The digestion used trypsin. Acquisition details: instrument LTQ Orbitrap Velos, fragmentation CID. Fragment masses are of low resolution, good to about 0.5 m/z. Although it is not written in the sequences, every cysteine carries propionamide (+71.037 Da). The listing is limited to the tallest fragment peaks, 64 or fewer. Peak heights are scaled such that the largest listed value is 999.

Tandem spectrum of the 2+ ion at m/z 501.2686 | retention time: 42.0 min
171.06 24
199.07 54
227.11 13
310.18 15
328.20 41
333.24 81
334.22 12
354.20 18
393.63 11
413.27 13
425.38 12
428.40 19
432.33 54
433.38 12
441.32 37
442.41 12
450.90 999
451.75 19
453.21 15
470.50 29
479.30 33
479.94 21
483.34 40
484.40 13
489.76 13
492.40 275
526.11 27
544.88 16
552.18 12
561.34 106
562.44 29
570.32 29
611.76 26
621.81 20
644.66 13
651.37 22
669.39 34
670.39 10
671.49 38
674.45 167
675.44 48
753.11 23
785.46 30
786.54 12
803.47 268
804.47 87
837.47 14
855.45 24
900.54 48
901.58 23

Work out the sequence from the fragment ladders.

Precursor at m/z 501.2686 and 2+, hence neutral mass 1000.523 Da.

y series (read from the C-terminus; start 19.018, water plus a proton):
y2 333.24: +314.22 = a gap, perhaps K/Q + W
y3 432.33: +99.09 = V
y4 561.34: +129.01 = E
y5 674.45: +113.11 = L/I
y6 803.47: +129.02 = E
y7 900.54: +97.07 = P
Remaining mass between the last y ion and MH+: 100.99 = T

b series from the N-terminal end, starting value H+ (1.007):
b2 199.07: +198.06 = a gap, perhaps P + T, or V + V
b3 328.20: +129.13 = E
b4 441.32: +113.12 = L/I
b5 570.32: +129.00 = E
b6 669.39: +99.07 = V
b7 855.45: +186.06 = W
The gap from the last b ion to the whole peptide (MH+, less water) is 128.07, which corresponds to K/Q

Calculated mass 1000.523 Da; matched peptide TPEIEVWK. The mass differences alone cannot distinguish L from I or K from Q.

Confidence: firm
Fragment matches: a2 171.06, b2 199.07, b3 328.20, y2 333.24, y3 432.33, y3 isotope 433.38, b4 441.32, b4 isotope 442.41, y7^2+ 450.90, prec-18^2+ 492.40, y4 561.34, y4 isotope 562.44, b5 570.32, b6-18 651.37, b6 669.39, b6 isotope 670.39, y5 674.45, y5 isotope 675.44, y6-18 785.46, y6 803.47, y6 isotope 804.47, b7 855.45, y7 900.54, y7 isotope 901.58